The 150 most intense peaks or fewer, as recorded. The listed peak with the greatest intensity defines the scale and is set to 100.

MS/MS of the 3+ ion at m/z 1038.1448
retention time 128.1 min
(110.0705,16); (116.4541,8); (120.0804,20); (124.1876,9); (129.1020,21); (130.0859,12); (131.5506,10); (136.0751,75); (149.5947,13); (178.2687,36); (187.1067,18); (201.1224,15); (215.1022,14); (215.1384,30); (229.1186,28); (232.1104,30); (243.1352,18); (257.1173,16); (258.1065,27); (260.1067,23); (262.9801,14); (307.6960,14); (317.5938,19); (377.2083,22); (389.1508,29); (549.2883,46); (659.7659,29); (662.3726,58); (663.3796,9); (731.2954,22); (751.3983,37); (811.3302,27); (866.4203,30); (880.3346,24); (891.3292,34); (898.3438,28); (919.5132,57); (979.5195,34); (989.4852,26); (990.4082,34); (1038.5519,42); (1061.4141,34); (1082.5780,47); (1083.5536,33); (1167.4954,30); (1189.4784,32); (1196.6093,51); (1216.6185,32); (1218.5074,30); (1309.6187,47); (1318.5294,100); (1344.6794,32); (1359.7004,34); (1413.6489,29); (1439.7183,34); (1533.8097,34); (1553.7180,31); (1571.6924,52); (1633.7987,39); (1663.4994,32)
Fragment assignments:
mz,ion
377.2083,y3 +TEK
549.2883,y5 +TA
662.3726,y6 +L
919.5132,y9 +GSI
1082.5780,y10 +Y
1196.6093,y11 +N
1359.7004,y12 +Y
260.1067,b2 +C[Carbamidomethyl]V
389.1508,b3 +E
891.3292,b8
990.4082,b9 +V
1218.5074,b11 +LD
129.1020,y1-H2O
130.0859,y1-NH3
232.1104,a2
136.0751,immonium Y
663.3796,y6 isotope
Putative IDs: {"C[Carbamidomethyl]VEAC[Carbamidomethyl]GVDVLDVYSDAYNYGSILTATEK": "90%"}
Mods: carbamidomethylation on C1 and carbamidomethylation on C5; Chemical formula: C134H206N32O49S2; Calculated mass: 3111.4053 Da; Mass error: +2.3 ppm; Intensity explained: 34%; Backbone bonds with an ion: 12 of 27; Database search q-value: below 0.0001; Organism: Staphylococcus aureus; Neutral mass: 3111.413 Da

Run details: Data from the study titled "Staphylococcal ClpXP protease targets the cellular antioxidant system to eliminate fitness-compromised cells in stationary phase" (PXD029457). Species of origin: Staphylococcus aureus. Peptides were generated by digestion with trypsin. The instrument was Orbitrap Fusion Lumos.